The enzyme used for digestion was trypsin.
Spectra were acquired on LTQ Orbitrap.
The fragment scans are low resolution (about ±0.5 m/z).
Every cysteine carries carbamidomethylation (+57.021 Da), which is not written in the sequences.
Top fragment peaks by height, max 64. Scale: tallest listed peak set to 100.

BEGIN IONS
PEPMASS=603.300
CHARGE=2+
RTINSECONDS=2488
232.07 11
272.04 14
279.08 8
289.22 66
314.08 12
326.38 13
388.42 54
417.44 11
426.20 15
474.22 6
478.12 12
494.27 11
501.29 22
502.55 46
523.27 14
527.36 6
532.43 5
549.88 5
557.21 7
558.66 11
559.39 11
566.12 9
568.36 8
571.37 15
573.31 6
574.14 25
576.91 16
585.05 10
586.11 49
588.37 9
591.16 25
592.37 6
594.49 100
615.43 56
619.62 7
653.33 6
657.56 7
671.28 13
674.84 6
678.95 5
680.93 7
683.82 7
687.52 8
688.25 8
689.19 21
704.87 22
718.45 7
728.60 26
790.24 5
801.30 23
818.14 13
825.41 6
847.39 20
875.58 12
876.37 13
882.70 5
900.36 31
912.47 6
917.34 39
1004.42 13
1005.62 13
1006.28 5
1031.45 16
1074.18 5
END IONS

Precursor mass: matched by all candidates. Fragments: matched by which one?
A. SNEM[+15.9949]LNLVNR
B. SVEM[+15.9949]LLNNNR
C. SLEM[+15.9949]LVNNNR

It is A, SNEM[+15.9949]LNLVNR.

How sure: confident, 99%
Ions assigned: 594.49 p-H2O++, 289.22 y2, 615.43 y5, 388.42 y3, 502.55 y8++, 917.34 b8, 900.36 b8-NH3, 728.60 y6, 574.14 b5-NH3, 591.16 b5, 801.30 b7-NH3, 501.29 y4, 1031.45 b9, 272.04 y2-NH3, 1004.42 y8, 314.08 b3-NH3, 875.58 y7, 478.12 b4, 688.25 b6-NH3, 573.31 b5-H2O